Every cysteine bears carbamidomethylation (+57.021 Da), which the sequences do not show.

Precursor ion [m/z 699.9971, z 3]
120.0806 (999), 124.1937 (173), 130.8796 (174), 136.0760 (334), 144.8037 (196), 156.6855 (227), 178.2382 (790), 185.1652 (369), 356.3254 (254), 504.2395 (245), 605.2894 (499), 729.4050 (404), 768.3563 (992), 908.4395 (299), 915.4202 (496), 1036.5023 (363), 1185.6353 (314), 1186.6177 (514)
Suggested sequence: [-17.0265]-QKPEELAEAGFFYTGQGDK 90%
Mods: cyclisation to pyroglutamate on the N-terminus; Elemental formula: C95H136N22O32; Monoisotopic mass: 2096.9691 Da; Precursor error: +0.2 ppm; Backbone bonds with an ion: 6 of 18; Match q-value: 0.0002; Precursor neutral mass: 2096.969 Da; Stretches of unproven order: Q1-E8, A9-G10, G15-K19
Explained peaks: {"imm F": 120.0806, "imm Y": 136.0760, "y_5": 504.2395, "y_6": 605.2894, "y_7": 768.3563, "b_8": 908.4395, "y_8": 915.4202, "b_10": 1036.5023}

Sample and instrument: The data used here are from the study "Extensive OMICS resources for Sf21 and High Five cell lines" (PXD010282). The study covers Spodoptera frugiperda and Trichoplusia ni. Sample conditions: strain: High Five; material: cells; extract: tryptic peptides, high pH reversed-phase prefractionated; method: MaxQuant Andromeda peak list, HCD FTMS. Protease used: trypsin. Fragments with a clear isotope pattern were recalculated as singly charged ions.